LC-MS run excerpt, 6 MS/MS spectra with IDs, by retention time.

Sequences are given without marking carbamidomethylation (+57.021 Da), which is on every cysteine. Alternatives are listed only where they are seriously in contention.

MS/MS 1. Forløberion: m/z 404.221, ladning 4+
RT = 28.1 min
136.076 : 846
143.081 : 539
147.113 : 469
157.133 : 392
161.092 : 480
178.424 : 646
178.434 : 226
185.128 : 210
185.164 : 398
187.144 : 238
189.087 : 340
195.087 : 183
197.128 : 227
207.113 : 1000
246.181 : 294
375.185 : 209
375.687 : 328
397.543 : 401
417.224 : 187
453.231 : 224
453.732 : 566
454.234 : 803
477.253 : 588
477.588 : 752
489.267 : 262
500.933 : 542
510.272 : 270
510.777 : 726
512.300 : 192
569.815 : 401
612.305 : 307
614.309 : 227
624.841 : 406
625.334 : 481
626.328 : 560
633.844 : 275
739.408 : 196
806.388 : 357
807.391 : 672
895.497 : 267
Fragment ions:
| m/z | ion |
|---|---|
| 147.113 | y1 +K |
| 246.181 | y2 +V |
| 489.267 | y4 +NE |
| 626.328 | y5 +H |
| 739.408 | y6 +L |
| 895.497 | y8 +GV |
| 512.300 | y9++ +K |
| 569.815 | y10++ +D |
| 633.844 | y11++ +Q |
| 477.253 | y12+++ +Y |
| 500.933 | y13+++ +A |
| 185.128 | b2 +LA |
| 624.841 | y11-H2O++ |
| 625.334 | y11-NH3++ |
| 157.133 | a2 |
| 136.076 | immonium Y |
| 477.588 | y12+++ isotope |
Best candidate: LAYQDKGVLHNEVK, 99%
Formula: C72H116N20O22
Organism: Homo sapiens

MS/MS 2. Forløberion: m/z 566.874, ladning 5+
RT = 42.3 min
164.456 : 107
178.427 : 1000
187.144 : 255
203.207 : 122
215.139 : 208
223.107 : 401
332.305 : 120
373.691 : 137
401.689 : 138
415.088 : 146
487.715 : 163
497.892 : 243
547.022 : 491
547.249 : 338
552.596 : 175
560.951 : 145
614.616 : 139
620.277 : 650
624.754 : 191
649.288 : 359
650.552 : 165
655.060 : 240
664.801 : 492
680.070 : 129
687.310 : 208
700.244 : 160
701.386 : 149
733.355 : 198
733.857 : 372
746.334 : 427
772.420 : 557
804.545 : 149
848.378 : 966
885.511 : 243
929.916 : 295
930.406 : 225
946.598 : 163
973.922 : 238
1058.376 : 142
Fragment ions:
| m/z | ion |
|---|---|
| 664.801 | y13++ |
| 746.334 | y14++ +Y |
| 497.892 | y14+++ |
| 848.378 | y16++ +GF |
| 929.916 | y17++ +Y |
| 620.277 | y17+++ |
| 649.288 | y18+++ +S |
| 215.139 | b2 +LT |
| 701.386 | b7 |
| 772.420 | b8 +A |
| 885.511 | b9 +L |
| 187.144 | a2 |
Best candidate: LTTGKEAALSYGFYGCHCGVGGRGSPK, 90%
Formula: C122H188N36O38S2
Organism: Homo sapiens

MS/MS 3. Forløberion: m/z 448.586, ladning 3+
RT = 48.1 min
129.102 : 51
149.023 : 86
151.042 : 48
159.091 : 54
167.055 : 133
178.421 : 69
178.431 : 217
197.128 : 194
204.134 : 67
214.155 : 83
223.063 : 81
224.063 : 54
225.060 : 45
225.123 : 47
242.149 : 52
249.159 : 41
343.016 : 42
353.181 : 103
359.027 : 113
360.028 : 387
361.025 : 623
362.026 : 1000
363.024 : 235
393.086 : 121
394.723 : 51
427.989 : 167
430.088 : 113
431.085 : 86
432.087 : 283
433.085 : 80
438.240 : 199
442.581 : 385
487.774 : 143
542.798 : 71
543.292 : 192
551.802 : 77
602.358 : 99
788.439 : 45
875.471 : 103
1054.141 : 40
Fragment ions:
| m/z | ion |
|---|---|
| 204.134 | y2 +GK |
| 602.358 | y5 +LRE |
| 788.439 | y6 +W |
| 394.723 | y6++ |
| 875.471 | y7 +S |
| 438.240 | y7++ |
| 487.774 | y8++ +V |
| 551.802 | y9++ +Q |
| 242.149 | b2 +QI |
| 129.102 | y1-H2O |
| 542.798 | y9-H2O++ |
| 543.292 | y9-NH3++ |
| 225.123 | b2-NH3 |
| 353.181 | b3-NH3 |
| 214.155 | a2 |
| 442.581 | prec-H2O+++ |
| 159.091 | immonium W |
Best candidate: QIQVSWLREGK, 99%
Formula: C60H98N18O17
Organism: Homo sapiens

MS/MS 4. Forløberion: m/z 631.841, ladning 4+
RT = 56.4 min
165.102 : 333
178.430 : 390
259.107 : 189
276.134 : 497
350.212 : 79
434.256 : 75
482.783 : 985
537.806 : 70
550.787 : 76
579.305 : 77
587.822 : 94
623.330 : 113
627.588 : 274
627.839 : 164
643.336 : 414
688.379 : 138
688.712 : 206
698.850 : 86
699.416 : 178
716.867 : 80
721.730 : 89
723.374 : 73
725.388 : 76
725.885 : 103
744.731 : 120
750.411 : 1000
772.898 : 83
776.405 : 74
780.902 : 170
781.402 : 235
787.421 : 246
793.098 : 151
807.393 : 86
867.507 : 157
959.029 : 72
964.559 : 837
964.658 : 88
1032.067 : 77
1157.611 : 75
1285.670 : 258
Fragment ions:
| m/z | ion |
|---|---|
| 699.416 | y6 |
| 350.212 | y6++ |
| 867.507 | y8 +PA |
| 434.256 | y8++ |
| 964.559 | y9 +P |
| 482.783 | y9++ |
| 1032.067 | y18++ |
| 688.379 | y18+++ |
| 750.411 | y20+++ +SV |
| 793.098 | y21+++ +Q |
| 276.134 | b2 +FQ |
| 716.867 | b12++ |
| 780.902 | b13++ +Q |
| 537.806 | y10-H2O++ |
| 259.107 | b2-NH3 |
| 627.588 | prec-NH3++++ |
| 627.839 | prec-NH3++++ isotope |
| 688.712 | y18+++ isotope |
| 781.402 | b13++ isotope |
Best candidate: FQSVFTVTRQTHQPPAPNSLIR, 90%
Formula: C113H178N34O32
Organism: Homo sapiens

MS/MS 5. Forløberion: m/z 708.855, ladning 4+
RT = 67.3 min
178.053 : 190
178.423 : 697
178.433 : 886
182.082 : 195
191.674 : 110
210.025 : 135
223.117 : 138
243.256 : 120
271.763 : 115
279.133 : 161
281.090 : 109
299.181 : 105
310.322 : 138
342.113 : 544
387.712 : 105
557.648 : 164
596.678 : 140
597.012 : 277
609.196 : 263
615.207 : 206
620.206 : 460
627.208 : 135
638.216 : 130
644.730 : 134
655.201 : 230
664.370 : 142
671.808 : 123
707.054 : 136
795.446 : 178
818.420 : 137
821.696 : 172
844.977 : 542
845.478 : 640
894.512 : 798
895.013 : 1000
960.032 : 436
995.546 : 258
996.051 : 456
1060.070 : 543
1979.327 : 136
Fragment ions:
| m/z | ion |
|---|---|
| 182.082 | y1 +Y |
| 342.113 | y2 +C |
| 615.207 | y5 +DGT |
| 795.446 | b15++ |
| 844.977 | b16++ +V |
| 894.512 | b17++ +V |
| 596.678 | b17+++ |
| 960.032 | b18++ +M |
| 995.546 | b19++ +A |
| 1060.070 | b20++ +E |
| 707.054 | b20+++ |
| 597.012 | b17+++ isotope |
| 845.478 | b16++ isotope |
| 895.013 | b17++ isotope |
| 996.051 | b19++ isotope |
Best candidate: TIDRLAGKPTHVNVSVVMAEVDGTCY, 90%
Formula: C121H198N34O40S2
Organism: Homo sapiens

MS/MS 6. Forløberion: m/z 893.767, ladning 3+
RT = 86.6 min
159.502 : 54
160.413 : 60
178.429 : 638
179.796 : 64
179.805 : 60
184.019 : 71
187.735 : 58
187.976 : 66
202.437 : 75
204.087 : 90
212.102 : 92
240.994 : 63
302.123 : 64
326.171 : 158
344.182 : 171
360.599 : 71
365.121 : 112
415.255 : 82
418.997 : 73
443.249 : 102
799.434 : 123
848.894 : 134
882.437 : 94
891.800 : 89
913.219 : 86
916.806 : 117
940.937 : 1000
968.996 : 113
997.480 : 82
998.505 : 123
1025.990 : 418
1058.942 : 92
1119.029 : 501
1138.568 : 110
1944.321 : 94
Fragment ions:
| m/z | ion |
|---|---|
| 848.894 | y14++ |
| 940.937 | y16++ +PS |
| 997.480 | y17++ +I |
| 1025.990 | y18++ +G |
| 1119.029 | y19++ +W |
| 344.182 | b3 +ITE |
| 443.249 | b4 +V |
| 799.434 | b7 +WGI |
| 326.171 | b3-H2O |
| 415.255 | a4 |
Best candidate: ITEVWGIPSPIDTVFTRCNCEGK, 90%
Formula: C117H183N31O37S2
Organism: Homo sapiens

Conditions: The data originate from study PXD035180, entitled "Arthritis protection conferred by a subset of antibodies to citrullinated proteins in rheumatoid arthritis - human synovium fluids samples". Taxonomy: Homo sapiens. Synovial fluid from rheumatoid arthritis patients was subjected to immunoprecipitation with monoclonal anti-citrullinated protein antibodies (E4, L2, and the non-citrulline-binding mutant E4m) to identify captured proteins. Recorded for this sample: material: synovial fluid, immunoprecipitated; clinical group: rheumatoid arthritis. Digestion of the proteins employed trypsin. The measurements used Orbitrap Fusion Lumos as the mass spectrometer and HCD for fragmentation.